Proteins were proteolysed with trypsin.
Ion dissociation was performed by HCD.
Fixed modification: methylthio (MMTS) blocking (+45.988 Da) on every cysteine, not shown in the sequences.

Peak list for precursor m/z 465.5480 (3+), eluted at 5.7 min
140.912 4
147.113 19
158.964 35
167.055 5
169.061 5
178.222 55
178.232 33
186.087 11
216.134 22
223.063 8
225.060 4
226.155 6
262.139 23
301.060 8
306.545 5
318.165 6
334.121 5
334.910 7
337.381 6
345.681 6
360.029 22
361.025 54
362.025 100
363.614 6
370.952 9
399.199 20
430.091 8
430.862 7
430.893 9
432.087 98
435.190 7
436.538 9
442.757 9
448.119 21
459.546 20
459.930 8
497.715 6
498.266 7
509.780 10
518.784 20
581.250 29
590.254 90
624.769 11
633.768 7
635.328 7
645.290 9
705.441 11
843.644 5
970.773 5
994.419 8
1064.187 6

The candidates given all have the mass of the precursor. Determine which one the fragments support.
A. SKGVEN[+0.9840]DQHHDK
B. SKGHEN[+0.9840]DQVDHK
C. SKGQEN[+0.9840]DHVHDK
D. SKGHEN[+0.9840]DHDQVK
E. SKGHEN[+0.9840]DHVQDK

The answer is C.

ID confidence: highly likely, 95%
Matched peaks: 147.113 -> y1; 216.134 -> b2; 262.139 -> y2; 318.165 -> y5(2+); 399.199 -> y3; 436.538 -> y11(3+); 459.546 -> precursor-18(3+); 497.715 -> y8(2+); 498.266 -> y4; 581.250 -> y10-18(2+); 590.254 -> y10(2+); 624.769 -> b11(2+); 635.328 -> y5; 645.290 -> b6; 994.419 -> y8